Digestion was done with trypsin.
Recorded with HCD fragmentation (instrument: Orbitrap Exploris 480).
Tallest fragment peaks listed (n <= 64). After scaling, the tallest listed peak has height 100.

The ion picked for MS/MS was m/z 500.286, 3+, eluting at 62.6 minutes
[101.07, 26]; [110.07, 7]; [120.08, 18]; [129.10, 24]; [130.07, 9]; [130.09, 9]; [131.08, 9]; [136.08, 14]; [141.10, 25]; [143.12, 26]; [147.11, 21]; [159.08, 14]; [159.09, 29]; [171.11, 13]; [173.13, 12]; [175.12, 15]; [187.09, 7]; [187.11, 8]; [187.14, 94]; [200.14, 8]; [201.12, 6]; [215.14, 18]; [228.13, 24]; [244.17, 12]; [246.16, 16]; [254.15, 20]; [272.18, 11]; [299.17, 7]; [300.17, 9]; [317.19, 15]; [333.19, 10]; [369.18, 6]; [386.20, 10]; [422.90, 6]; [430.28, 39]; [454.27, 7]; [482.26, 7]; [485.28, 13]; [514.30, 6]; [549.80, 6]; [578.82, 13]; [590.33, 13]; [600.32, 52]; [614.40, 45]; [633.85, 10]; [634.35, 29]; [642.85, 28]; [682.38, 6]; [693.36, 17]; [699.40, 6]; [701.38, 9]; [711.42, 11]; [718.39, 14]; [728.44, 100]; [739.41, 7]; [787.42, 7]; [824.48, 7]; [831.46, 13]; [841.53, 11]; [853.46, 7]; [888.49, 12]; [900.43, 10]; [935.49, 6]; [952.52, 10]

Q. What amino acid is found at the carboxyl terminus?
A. Lysine, written K.

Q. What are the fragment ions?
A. imm. Q at 101.07, y1-H2O at 129.10, y1-NH3 at 130.09, y1 at 147.11, imm. W at 159.09, a2 at 187.14, b2 at 215.14, y2 at 333.19, y8++ at 514.30, y9++ at 578.82, y10-H2O++ at 633.85, y10-NH3++ at 634.35, y10++ at 642.85, y11++ at 699.40

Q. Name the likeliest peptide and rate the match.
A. TLQELTRPNIWK
Estimated probability: 99%
Further peaks fit a co-eluting peptide: ASINLALAAR/2 at m/z 500.30, with b2 at 159.08, y1 at 175.12, y2 at 246.16, y3 at 317.19, b4 at 386.20, y4 at 430.28, y6 at 614.40, y7 at 728.44, y8 at 841.53